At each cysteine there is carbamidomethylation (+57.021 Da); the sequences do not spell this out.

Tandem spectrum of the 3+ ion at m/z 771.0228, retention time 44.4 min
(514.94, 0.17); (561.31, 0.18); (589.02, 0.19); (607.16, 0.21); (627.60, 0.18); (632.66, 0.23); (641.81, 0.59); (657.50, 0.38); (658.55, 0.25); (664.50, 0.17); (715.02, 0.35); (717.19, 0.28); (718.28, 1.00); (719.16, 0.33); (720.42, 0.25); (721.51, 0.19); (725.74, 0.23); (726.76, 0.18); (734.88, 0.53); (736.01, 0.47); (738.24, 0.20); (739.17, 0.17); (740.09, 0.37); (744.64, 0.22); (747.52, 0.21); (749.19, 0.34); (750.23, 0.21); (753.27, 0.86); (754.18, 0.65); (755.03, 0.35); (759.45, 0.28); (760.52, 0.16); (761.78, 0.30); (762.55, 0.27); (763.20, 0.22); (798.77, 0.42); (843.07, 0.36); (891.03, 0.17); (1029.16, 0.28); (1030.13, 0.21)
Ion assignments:
- y6, 715.02
- y8 +AG, 843.07
- y9 +W, 1029.16
- b12 2+, 641.81
- b13 2+ +W, 734.88
- b15 2+ +AG, 798.77
- b12-H2O 2+, 632.66
- b13-H2O 2+, 725.74
- y9 13C, 1030.13
Plausible peptides:
* VHATGEN[Deamidated]GCQQVWAGPLSENR - 25%
Observed mass: 2310.047 Da

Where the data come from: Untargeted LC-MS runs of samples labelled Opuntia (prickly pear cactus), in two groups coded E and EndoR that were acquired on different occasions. The protease here was trypsin. Fragmentation was carried out by CID. Expect fragment mass errors of up to 0.5 m/z.